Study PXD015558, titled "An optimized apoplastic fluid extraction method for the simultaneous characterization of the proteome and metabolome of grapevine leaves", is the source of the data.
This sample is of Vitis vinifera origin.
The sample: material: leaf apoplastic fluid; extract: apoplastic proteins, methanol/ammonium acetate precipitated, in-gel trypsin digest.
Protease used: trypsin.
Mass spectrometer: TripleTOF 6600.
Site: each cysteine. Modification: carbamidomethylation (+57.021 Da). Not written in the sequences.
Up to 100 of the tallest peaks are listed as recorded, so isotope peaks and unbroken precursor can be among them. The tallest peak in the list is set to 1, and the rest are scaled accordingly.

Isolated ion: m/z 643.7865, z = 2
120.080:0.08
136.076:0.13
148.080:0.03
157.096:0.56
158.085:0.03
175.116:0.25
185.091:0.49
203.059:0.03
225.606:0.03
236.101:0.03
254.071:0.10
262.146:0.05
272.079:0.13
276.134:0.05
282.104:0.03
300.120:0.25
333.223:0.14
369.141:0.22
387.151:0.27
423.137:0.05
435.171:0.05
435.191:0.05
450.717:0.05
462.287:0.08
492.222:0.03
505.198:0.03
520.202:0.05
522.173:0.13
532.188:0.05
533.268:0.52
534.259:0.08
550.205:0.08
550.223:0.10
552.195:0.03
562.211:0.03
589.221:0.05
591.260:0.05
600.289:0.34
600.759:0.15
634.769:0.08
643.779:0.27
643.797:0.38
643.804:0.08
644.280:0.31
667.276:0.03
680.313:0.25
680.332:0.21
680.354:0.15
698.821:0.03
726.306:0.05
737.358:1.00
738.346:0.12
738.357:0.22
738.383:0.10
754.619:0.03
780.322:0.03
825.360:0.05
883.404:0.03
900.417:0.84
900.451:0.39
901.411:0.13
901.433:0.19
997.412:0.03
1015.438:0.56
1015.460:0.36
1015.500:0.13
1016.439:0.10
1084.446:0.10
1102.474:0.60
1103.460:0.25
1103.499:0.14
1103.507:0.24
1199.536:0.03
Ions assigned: 175.116 y1; 262.146 y2; 533.268 y5; 680.332 y6; 737.358 y7; 900.417 y8; 450.717 y8^2+; 1015.438 y9; 1102.474 y10; 1199.536 y11; 600.289 y11^2+; 185.091 b2; 387.151 b4; 550.223 b5; 825.360 b8; 883.404 y8-17; 997.412 y9-18; 1084.446 y10-18; 591.260 y11-18^2+; 369.141 b4-18; 532.188 b5-18; 589.221 b6-18; 157.096 a2; 634.769 precursor-18^2+; 643.779 precursor^2+; 276.134 internal GFA; 282.104 internal PSD-18; 300.120 internal PSD; 520.202 internal PSDYG; 667.276 internal PSDYGF; 120.080 immonium F; 136.076 immonium Y; 644.280 precursor^2+ isotope; 738.357 y7 isotope; 901.411 y8 isotope; 901.433 y8 isotope; 1016.439 y9 isotope; 1103.460 y10 isotope
Potential peptides:
* SPSDYGFAEASR | 99%
Calculated monoisotopic mass: 1285.5575 Da; Error: +0.7 ppm; Share of listed intensity explained: 70%